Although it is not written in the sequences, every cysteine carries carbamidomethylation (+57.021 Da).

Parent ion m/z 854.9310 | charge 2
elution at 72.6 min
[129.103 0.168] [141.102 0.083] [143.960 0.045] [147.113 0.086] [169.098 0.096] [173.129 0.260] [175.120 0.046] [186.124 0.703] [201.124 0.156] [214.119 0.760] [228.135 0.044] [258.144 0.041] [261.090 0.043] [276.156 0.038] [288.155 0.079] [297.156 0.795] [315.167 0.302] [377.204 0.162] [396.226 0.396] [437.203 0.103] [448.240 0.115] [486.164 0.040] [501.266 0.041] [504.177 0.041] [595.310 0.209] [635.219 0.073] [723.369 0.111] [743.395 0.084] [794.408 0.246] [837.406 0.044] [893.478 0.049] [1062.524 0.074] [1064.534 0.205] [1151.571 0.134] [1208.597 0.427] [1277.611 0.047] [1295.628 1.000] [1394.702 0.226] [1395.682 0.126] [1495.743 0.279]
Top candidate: NVTVSGSGNVAQFATEK
Conf.: 0.99
Monoisotopic mass: 1707.8428 Da
Backbone bonds with an ion: 14 of 16
Protein: Glutamate dehydrogenase (NEMVEDRAFT_v1g227888, A7RFX2)
Location: 240-256
Taxon: Nematostella vectensis
Fragment assignments:
| m/z | ion |
|---|---|
| 1295.628 | y13 |
| 297.156 | b3-H2O |
| 214.119 | b2 |
| 186.124 | a2 |
| 1208.597 | y12 |
| 396.226 | b4-H2O |
| 315.167 | b3 |
| 1495.743 | y15 |
| 173.129 | int VT-CO |
| 794.408 | y7 |
| 1394.702 | y14 |
| 595.310 | y5 |
| 1064.534 | y10 |
| 129.103 | y1-H2O |
| 377.204 | y3 |
| 201.124 | int VT |
| 1151.571 | y11 |
| 448.240 | y4 |
| 723.369 | y6 |
| 147.113 | y1 |
| 288.155 | int TVS |
| 893.478 | y8 |
| 1277.611 | y13-H2O |
| 501.266 | b5 |
| 258.144 | y2-H2O |
| 276.156 | y2 |

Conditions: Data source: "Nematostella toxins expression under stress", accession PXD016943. Origin (species): Nematostella vectensis. Sample conditions: material: whole polyps (3 females pooled); strain: North Carolina population; treatment: control (20 °C, normal conditions). Protease used: trypsin. Mass spectrometer: Q Exactive. Fragmentation method: HCD.